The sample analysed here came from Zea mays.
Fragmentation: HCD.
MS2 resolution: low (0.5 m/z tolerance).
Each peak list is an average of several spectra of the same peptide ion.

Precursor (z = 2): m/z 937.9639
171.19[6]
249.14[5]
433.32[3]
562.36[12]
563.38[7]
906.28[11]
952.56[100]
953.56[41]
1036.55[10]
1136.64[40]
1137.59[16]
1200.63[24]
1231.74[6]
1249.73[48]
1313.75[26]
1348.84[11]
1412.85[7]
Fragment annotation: 952.56 -> y8, 1200.63 -> y10 +TM[Oxidation], 1313.75 -> y11 +L, 1412.85 -> y12 +V, 562.36 -> b5, 953.56 -> y8 iso1
Candidate peptides:
#1 GYELVLTM[Oxidation]PSYTSLER	strong, 90%
PTMs: oxidation on M8
Calculated monoisotopic mass: 1873.9132 Da
Backbone bonds with an ion: 4 of 15
Order not shown by the fragments: G1-L4, T7-M8, P9-R16